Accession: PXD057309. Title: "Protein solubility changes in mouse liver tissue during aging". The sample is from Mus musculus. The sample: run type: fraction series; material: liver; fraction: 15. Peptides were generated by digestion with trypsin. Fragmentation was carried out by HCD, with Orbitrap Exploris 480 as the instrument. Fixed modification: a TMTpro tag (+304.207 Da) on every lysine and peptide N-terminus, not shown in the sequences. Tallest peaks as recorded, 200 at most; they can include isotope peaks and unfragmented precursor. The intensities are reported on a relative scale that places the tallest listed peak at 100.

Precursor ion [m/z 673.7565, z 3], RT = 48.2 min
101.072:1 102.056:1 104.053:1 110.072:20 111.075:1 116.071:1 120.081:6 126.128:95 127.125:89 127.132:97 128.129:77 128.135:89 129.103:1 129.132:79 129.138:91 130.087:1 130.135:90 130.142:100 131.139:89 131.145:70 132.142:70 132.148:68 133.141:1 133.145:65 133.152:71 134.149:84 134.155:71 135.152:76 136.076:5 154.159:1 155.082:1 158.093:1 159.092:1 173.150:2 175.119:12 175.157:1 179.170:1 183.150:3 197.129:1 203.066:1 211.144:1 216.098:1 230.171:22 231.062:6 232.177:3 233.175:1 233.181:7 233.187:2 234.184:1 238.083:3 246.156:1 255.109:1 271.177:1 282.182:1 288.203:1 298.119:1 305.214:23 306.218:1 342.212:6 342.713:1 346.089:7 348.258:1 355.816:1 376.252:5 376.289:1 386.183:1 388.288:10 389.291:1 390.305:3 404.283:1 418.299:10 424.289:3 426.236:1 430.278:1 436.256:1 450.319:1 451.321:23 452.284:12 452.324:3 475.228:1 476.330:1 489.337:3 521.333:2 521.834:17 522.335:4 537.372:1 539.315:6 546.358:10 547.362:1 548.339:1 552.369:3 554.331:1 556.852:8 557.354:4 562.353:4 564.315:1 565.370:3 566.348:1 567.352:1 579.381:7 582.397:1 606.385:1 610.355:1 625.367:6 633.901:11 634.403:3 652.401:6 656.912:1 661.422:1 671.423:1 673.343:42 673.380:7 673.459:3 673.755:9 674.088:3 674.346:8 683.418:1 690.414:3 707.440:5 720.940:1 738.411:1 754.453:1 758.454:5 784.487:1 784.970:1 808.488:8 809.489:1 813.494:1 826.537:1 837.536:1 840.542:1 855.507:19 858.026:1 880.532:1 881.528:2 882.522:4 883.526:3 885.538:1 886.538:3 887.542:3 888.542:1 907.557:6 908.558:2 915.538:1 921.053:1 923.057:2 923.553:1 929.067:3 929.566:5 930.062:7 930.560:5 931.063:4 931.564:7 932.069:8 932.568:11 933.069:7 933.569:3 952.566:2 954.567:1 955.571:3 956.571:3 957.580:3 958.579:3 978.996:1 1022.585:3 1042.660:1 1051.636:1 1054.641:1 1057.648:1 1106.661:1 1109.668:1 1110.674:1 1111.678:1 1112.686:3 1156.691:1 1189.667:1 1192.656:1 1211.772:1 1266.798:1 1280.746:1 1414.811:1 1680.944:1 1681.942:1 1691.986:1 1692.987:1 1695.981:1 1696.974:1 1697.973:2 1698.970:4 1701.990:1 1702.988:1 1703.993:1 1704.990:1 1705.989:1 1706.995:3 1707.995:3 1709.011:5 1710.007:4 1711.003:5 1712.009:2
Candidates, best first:
#1 FLKDVTQQK, 99%
Mods: only the fixed ones; Elemental formula: C74[13C]21H158N16[15N]6O24; Calculated monoisotopic mass: 2018.2346 Da; Precursor error: +6.5 ppm; Bond coverage: 8 of 8; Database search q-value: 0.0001; Species: Mus musculus; Residues the ladder does not order: none
Peak labels: 451.32 -> y1 | 579.38 -> y2 | 707.44 -> y3 | 808.49 -> y4 | 907.56 -> y5 | 1022.59 -> y6 | 784.49 -> y8++ | 452.28 -> b1 | 565.37 -> b2 | 556.85 -> b4++ | 1211.77 -> b5 | 606.39 -> b5++ | 656.91 -> b6++ | 720.94 -> b7++ | 784.97 -> b8++ | 562.35 -> y2-NH3 | 690.41 -> y3-NH3 | 548.34 -> b4-NH3++ | 424.29 -> a1 | 537.37 -> a2 | 673.76 -> precursor+++ | 661.42 -> internal-LKD | 101.07 -> imm(Q) | 120.08 -> imm(F) | 305.21 -> cleaved tag | 126.13 -> reporter ion | 127.13 -> reporter ion | 127.13 -> reporter ion | 128.13 -> reporter ion | 128.14 -> reporter ion | 129.13 -> reporter ion | 129.14 -> reporter ion | 130.14 -> reporter ion | 130.14 -> reporter ion | 131.14 -> reporter ion | 131.15 -> reporter ion | 132.14 -> reporter ion | 132.15 -> reporter ion | 133.14 -> reporter ion | 133.15 -> reporter ion | 133.15 -> reporter ion | 134.15 -> reporter ion | 134.16 -> reporter ion | 135.15 -> reporter ion | 306.22 -> cleaved tag 13C | 452.32 -> y1 13C | 557.35 -> b4++ 13C | 674.09 -> precursor+++ 13C | 809.49 -> y4 13C | 908.56 -> y5 13C